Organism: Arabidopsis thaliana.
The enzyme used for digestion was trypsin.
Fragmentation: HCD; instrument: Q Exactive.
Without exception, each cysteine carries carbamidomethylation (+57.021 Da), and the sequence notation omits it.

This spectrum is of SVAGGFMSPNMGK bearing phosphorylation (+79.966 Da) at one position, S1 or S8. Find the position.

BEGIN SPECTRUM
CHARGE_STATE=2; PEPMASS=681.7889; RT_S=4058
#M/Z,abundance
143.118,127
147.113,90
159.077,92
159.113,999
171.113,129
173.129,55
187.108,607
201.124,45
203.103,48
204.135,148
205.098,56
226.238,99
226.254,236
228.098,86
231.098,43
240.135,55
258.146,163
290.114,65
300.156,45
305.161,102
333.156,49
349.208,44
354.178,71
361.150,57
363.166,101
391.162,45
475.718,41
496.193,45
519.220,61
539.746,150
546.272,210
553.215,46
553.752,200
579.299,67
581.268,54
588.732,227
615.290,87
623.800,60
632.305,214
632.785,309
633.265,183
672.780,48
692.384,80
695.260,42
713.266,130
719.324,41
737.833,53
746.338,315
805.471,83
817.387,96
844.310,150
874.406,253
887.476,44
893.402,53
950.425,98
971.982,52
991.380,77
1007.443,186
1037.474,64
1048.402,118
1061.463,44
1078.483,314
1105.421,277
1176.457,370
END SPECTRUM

On the basis of y11(2+) at 588.732, y10 at 1105.421 and y11 at 1176.457, the site that fits is S8, not S1. S8 carries the modification: SVAGGFMS(ph)PNMGK.

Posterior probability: 0.90
Marked peaks:
m/z 143.12: int(VA-28)
m/z 147.11: y1
m/z 159.11: a2
m/z 171.11: int(VA)
m/z 187.11: b2
m/z 204.14: y2
m/z 205.10: int(GF)
m/z 240.14: b3-18
m/z 258.15: b3
m/z 333.16: int(AGGF)
m/z 354.18: b5-18
m/z 475.72: y9-98(2+)
m/z 496.19: y8(2+)
m/z 539.75: y11-98(2+)
m/z 546.27: y5
m/z 553.22: y10(2+)
m/z 588.73: y11(2+)
m/z 615.29: y6-98
m/z 672.78: p-18(2+)
m/z 695.26: y6-18
m/z 713.27: y6
m/z 719.32: b8-98
m/z 746.34: y7-98
m/z 844.31: y7
m/z 893.40: y8-98
m/z 950.43: y9-98
m/z 991.38: y8
m/z 1007.44: y10-98
m/z 1048.40: y9
m/z 1061.46: b11-98
m/z 1078.48: y11-98
m/z 1105.42: y10
m/z 1176.46: y11